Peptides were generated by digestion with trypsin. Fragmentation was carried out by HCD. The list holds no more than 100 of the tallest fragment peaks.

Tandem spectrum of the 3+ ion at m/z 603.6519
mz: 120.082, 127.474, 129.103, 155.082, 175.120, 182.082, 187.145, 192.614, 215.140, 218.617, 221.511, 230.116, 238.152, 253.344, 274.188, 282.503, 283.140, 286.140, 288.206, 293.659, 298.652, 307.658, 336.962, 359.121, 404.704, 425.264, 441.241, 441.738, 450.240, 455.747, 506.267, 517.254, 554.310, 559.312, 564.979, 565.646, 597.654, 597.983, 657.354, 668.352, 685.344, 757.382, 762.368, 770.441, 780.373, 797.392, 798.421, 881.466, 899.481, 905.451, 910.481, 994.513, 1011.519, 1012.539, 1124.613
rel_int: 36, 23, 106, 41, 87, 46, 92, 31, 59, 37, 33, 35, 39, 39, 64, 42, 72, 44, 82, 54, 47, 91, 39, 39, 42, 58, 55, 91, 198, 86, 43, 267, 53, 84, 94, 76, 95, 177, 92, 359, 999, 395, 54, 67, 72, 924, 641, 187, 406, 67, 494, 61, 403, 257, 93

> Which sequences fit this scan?
  RSWSPALTIENEHIR: near certain

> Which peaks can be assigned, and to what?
[(175.120, "y1 +R"), (288.206, "y2 +I"), (425.264, "y3 +H"), (554.310, "y4 +E"), (668.352, "y5 +N"), (797.392, "y6 +E"), (910.481, "y7 +I"), (455.747, "y7++"), (1011.519, "y8 +T"), (506.267, "y8++"), (1124.613, "y9 +L"), (517.254, "b4"), (307.658, "b5++ +P"), (685.344, "b6 +A"), (798.421, "b7 +L"), (899.481, "b8 +T"), (450.240, "b8++"), (780.373, "y6-NH3"), (994.513, "y8-NH3"), (298.652, "b5-H2O++"), (881.466, "b8-H2O"), (441.241, "b8-H2O++"), (657.354, "a6"), (770.441, "a7"), (597.654, "p-H2O+++"), (597.983, "p-NH3+++"), (187.145, "int LT-CO"), (215.140, "int LT")]

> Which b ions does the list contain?
b4, b5, b6, b7 and b8.

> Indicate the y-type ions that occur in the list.
y1, y2, y3, y4, y5, y6, y7, y8 and y9.